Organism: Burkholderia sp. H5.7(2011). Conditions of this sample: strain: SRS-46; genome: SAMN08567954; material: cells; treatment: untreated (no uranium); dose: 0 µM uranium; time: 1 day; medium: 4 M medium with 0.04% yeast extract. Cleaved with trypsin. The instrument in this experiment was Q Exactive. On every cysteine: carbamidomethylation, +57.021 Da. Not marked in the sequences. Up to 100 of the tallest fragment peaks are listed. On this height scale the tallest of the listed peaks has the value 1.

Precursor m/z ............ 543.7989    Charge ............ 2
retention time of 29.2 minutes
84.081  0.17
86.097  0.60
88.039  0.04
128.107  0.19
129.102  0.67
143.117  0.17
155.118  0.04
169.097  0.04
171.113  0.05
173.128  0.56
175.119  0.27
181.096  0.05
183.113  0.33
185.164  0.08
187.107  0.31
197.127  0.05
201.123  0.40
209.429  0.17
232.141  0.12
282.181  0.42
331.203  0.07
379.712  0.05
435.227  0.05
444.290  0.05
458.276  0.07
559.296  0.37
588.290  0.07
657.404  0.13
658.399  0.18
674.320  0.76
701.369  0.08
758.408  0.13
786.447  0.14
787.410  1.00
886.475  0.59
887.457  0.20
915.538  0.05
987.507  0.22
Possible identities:
* VTVLDNNVGR (confidence 0.99)
Elemental formula: C45H79N15O16
Monoisotopic mass: 1085.5829 Da
Explained intensity: 65%
Bond coverage: 8 of 9
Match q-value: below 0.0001
Observed mass: 1085.583 Da
Order not shown by the fragments: none
Marked peaks: 175.119: y(1) | 232.141: y(2) | 331.203: y(3) | 559.296: y(5) | 674.320: y(6) | 787.410: y(7) | 886.475: y(8) | 987.507: y(9) | 201.123: b(2) | 435.227: y(8)-NH3++ | 183.113: b(2)-H2O | 282.181: b(3)-H2O | 173.128: a(2) | 86.097: L/I immonium | 88.039: D immonium